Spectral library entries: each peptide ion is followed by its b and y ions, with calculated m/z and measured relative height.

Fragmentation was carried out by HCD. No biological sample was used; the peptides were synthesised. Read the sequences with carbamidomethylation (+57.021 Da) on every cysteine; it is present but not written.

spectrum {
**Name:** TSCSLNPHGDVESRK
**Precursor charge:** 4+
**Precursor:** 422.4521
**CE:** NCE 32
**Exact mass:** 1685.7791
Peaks
147.113  1400 y1
189.087  2800 b2
195.627  600 y3^2
309.682  900 y5^2
309.826  300 y8^3
342.177  1000 y9^3
390.246  3201 y3
395.706  600 y7^2
446.897  300 y12^3
464.236  10000 y8^2
500.240  1100 y13^3
512.762  8101 y9^2
569.784  2700 y10^2
618.357  1801 y5
626.326  1600 y11^2
669.842  4900 y12^2
733.384  900 y6
790.405  6699 y7
927.464  1300 y8
1024.517  1899 y9
1138.560  300 y10
}

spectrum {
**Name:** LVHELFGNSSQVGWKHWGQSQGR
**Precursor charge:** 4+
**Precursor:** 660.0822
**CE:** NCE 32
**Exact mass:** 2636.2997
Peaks
175.119  500 y1
213.160  400 b2
232.140  400 y2
350.219  1899 b3
360.199  200 y3
409.699  400 y7^2
442.887  600 y11^3
447.231  1600 y4
455.743  400 b8^2
475.909  600 y12^3
478.228  2200 y8^2
479.261  2000 b4
499.259  1000 b9^2
518.596  200 y13^3
542.276  2000 y9^2
542.775  1200 b10^2
547.606  800 y14^3
575.290  900 y5
576.617  400 y15^3
592.345  2300 b5
606.804  200 b11^2
614.631  200 y16^3
632.311  5200 y6
633.638  300 y17^3
635.315  1200 y10^2
656.338  600 b12^2
663.826  10000 y11^2
669.339  200 b17^3
682.661  800 y18^3
688.346  200 b18^3
713.360  6802 y12^2
720.356  600 y19^3
739.414  1600 b6
763.370  400 y20^3
777.390  2500 y13^2
777.889  2000 b14^2
796.435  1600 b7
809.056  800 y21^3
818.390  4099 y7
820.906  2700 y14^2
864.422  1600 y15^2
910.478  1500 b8
921.443  400 y16^2
949.954  1000 y17^2
955.449  4199 y8
997.510  900 b9
1023.488  700 y18^2
1080.030  200 y19^2
1083.544  600 y9
1084.542  600 b10
1212.601  300 b11
1326.645  500 y11
1425.714  200 y12
}

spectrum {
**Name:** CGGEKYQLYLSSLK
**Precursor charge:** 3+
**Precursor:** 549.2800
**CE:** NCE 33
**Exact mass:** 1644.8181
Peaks
147.113  3799 y1
218.059  1600 b2
260.197  1700 y2
275.081  1100 b3
347.229  2500 y3
348.145  100 b6^2
355.708  300 y6^2
404.123  2000 b4
412.174  900 b7^2
434.261  7100 y4
468.716  1000 b8^2
532.218  700 b5
547.345  8301 y5
621.858  1300 y10^2
686.380  200 y11^2
695.282  2000 b6
710.408  10000 y6
714.890  1400 y12^2
743.401  3601 y13^2
823.340  2400 b7
823.492  4700 y7
936.424  1899 b8
951.551  1700 y8
1099.488  500 b9
1114.614  1801 y9
}

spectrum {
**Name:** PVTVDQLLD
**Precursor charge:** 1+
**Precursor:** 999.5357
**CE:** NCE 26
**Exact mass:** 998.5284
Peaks
197.128  1400 b2
247.129  200 y2
298.176  3401 b3
360.213  300 y3
397.245  2900 b4
488.271  900 y4
512.271  6602 b5
603.298  400 y5
640.330  6699 b6
702.367  300 y6
753.414  10000 b7
803.415  600 y7
866.498  4099 b8
}

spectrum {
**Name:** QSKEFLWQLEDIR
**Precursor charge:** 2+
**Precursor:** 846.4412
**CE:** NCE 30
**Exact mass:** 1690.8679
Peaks
175.119  1327 y1
216.098  510 b2
288.203  10000 y2
344.193  408 b3
403.230  1122 y3
473.235  919 b4
532.273  1224 y4
620.304  714 b5
645.357  2347 y5
733.388  1224 b6
738.896  2449 y11^2
773.415  3674 y6
782.412  1122 y12^2
919.467  612 b7
959.495  8369 y7
1047.526  306 b8
1072.579  4387 y8
1160.610  306 b9
1219.647  5103 y9
1348.690  3674 y10
1404.679  612 b11
1476.785  714 y11
1563.817  102 y12
}

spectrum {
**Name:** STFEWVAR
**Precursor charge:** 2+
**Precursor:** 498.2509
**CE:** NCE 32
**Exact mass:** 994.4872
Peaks
175.119  2700 y1
189.087  2000 b2
246.156  1600 y2
345.224  2600 y3
404.211  200 y6^2
465.198  300 b4
531.304  10000 y4
660.346  7998 y5
807.415  10000 y6
908.462  300 y7
}

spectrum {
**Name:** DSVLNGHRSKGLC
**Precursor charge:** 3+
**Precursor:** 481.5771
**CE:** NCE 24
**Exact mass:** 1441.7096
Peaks
179.048  1899 y1
203.066  1600 b2
302.135  500 b3
415.219  100 b4
429.224  200 y7^2
457.735  900 y8^2
514.756  3401 y9^2
547.789  100 b10^2
571.298  10000 y10^2
576.299  200 b11^2
620.833  6099 y11^2
632.841  900 b12^2
664.349  600 y12^2
}